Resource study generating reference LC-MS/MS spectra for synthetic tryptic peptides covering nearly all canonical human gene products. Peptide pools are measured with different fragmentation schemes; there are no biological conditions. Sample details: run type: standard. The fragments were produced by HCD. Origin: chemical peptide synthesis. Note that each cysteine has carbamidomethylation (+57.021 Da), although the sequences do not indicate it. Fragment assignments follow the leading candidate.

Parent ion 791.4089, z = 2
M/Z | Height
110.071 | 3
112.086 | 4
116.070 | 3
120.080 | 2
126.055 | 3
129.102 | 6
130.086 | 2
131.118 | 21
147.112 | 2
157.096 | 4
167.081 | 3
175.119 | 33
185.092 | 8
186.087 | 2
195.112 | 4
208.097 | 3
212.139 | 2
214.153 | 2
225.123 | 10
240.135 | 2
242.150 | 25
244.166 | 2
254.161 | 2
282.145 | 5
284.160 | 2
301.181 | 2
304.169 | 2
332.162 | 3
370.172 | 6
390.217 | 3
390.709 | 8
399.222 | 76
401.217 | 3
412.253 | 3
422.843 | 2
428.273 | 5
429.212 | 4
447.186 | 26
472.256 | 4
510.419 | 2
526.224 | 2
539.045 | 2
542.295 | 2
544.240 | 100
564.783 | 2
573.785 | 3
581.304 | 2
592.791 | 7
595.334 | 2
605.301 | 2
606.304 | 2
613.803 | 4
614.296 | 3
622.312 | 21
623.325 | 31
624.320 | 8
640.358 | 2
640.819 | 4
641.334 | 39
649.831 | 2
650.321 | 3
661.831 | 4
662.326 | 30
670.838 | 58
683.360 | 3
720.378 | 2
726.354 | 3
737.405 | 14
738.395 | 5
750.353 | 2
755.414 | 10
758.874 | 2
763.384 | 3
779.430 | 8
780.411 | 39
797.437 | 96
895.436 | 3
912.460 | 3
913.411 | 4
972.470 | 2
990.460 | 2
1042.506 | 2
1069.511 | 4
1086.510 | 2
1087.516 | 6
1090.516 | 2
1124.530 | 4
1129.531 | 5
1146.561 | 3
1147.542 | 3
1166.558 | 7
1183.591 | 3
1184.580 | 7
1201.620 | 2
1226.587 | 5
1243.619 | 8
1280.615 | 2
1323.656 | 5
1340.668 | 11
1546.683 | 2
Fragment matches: 175.119 is y1 | 428.273 is y3 | 797.437 is y7 | 399.222 is y7(2+) | 912.460 is y8 | 1146.561 is y10 | 573.785 is y10(2+) | 1243.619 is y11 | 622.312 is y11(2+) | 1340.668 is y12 | 670.838 is y12(2+) | 242.150 is b2 | 683.360 is y6-NH3 | 779.430 is y7-H2O | 780.411 is y7-NH3 | 390.217 is y7-H2O(2+) | 390.709 is y7-NH3(2+) | 895.436 is y8-NH3 | 1042.506 is y9-NH3 | 1129.531 is y10-NH3 | 564.783 is y10-H2O(2+) | 1226.587 is y11-NH3 | 613.803 is y11-NH3(2+) | 661.831 is y12-H2O(2+) | 662.326 is y12-NH3(2+) | 726.354 is y13-NH3(2+) | 225.123 is b2-NH3 | 214.153 is a2 | 157.096 is internal-PS-CO | 167.081 is internal-PS-H2O | 185.092 is internal-PS | 186.087 is internal-GQ | 195.112 is internal-PP | 254.161 is internal-PR | 282.145 is internal-PPS | 332.162 is internal-PSF | 370.172 is internal-PSGQ | 429.212 is internal-PPSF | 447.186 is internal-PSFD | 544.240 is internal-PPSFD | 623.325 is internal-PSGQPR | 112.086 is imm(R-NH3) | 120.080 is imm(F)
Best match: LQPPSFDPSGQPRR
Probability correct: 0.99
Precursor error: -1.7 ppm
Backbone bonds with an ion: 7 of 13
Measured neutral mass: 1580.803 Da